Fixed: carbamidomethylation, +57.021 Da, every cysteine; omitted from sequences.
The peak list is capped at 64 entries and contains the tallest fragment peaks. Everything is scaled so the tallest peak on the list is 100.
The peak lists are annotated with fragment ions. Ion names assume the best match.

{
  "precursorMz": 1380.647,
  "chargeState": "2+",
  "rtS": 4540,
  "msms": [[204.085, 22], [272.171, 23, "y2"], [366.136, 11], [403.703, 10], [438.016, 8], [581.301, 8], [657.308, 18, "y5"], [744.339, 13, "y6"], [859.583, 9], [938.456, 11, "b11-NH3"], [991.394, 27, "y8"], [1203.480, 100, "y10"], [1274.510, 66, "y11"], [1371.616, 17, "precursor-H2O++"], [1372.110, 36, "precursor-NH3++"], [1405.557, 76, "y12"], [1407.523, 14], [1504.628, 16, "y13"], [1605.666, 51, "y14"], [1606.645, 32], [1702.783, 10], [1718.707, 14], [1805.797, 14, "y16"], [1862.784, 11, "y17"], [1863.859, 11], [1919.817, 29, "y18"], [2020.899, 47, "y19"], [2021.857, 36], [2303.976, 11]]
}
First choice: QIASGPSVTGGSITVMAPDSCSPCQPR
Reliability: near certain, 99%
Mods: only the fixed ones
Formula: C112H186N34O41S3
Calculated mass: 2759.2677 Da
Share of listed intensity explained: 74%
Bonds covered: 13 of 26
Protein: Keratin, type II cuticular 87 (Krt87, Q6IMF0)
Precursor neutral mass: 2759.279 Da

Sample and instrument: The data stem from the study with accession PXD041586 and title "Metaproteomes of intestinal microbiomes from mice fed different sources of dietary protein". Sample details: strain: C57BL/6J; material: feces; treatment: 20% casein protein diet. The digesting enzyme was trypsin. Instrument used: Q Exactive HF. Fragmentation used: HCD.